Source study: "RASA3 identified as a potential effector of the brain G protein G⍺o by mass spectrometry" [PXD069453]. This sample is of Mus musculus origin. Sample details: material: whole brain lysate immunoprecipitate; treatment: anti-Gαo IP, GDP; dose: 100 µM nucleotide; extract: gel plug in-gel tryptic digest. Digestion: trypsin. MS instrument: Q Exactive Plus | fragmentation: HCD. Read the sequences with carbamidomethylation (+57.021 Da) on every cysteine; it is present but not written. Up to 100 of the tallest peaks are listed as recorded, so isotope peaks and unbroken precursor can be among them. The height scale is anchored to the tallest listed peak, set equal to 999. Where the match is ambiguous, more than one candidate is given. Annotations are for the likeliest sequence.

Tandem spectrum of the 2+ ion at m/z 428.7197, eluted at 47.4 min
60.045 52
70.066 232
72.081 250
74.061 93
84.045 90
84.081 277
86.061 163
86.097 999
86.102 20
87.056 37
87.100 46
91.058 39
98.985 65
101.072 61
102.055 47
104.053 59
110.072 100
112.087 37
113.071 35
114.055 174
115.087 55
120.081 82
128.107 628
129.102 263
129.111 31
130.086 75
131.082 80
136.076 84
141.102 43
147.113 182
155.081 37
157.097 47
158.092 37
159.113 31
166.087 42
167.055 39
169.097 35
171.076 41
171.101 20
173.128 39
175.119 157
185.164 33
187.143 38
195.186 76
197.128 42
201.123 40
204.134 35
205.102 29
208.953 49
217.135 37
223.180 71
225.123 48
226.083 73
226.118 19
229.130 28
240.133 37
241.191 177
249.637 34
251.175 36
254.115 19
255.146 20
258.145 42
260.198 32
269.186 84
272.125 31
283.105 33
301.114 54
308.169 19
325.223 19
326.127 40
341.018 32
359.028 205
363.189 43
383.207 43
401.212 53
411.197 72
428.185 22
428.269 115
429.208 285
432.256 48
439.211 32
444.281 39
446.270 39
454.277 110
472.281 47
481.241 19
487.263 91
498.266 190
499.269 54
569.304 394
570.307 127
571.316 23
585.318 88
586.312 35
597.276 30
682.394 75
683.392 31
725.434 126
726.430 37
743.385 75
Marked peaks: P immonium 70.066; a1 74.061; E-H2O immonium 84.045; E immonium 102.055; R-NH3 immonium 112.087; y1-NH3 158.092; y1 175.119; y4^2 249.637; y2-NH3 255.146; y3-H2O 383.207; y3 401.212; y4-NH3 481.241; y4 498.266; y4+i 499.269; y5 569.304; y5+i 570.307
Top hit: TWAPEPR
Assignment confidence: 0.95
Elemental formula: C39H57N11O11
Calculated monoisotopic mass: 855.4239 Da
Precursor mass error: +1.1 ppm
Observed mass: 855.425 Da
Order taken from the database: T1-W2, E5-P6